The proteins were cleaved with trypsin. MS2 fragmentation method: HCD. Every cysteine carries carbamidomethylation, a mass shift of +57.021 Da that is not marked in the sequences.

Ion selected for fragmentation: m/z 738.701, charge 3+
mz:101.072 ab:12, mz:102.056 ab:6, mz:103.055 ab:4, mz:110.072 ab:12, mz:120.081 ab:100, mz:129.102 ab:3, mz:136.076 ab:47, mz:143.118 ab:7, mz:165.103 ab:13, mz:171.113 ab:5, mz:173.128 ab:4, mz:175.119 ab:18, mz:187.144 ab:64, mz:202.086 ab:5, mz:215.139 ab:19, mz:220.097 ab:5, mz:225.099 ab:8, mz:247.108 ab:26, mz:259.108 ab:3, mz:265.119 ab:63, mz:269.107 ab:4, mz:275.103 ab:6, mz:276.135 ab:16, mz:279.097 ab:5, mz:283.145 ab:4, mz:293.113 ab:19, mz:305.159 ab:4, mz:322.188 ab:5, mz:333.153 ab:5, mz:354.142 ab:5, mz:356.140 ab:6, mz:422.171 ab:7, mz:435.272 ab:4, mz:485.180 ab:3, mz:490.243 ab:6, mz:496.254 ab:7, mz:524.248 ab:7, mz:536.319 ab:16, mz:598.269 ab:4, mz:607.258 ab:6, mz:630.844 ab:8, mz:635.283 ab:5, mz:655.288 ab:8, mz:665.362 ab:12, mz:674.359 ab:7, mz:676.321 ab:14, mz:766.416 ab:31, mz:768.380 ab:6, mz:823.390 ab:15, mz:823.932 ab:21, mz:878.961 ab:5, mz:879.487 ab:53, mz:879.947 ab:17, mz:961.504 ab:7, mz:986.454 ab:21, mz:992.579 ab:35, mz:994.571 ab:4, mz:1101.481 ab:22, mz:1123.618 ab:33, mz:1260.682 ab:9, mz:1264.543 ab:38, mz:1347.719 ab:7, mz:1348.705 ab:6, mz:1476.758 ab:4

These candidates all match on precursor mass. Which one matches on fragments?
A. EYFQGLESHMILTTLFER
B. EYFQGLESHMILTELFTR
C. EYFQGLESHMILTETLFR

Candidate C: EYFQGLESHMILTETLFR.

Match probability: 0.99
Identified fragments: imm Q (101.07) | a1 (102.06) | imm H (110.07) | imm F (120.08) | imm Y (136.08) | GL-28 internal (143.12) | GL internal (171.11) | y1 (175.12) | LT-28 internal (187.14) | LT internal (215.14) | SH internal (225.10) | a2 (265.12) | HM internal (269.11) | b2-18 (275.10) | FQ internal (276.14) | b2 (293.11) | y2-17 (305.16) | y2 (322.19) | ESH internal (354.14) | SHM internal (356.14) | b3-18 (422.17) | y3 (435.27) | ESHM internal (485.18) | y4 (536.32) | b5-18 (607.26) | y10^2+ (630.84) | y5 (665.36) | y11^2+ (674.36) | y6 (766.42) | y14^2+ (823.93) | y15-18^2+ (878.96) | y7 (879.49) | y16^2+ (961.50) | y8 (992.58) | y9 (1123.62) | y10 (1260.68) | y11 (1347.72) | y12 (1476.76)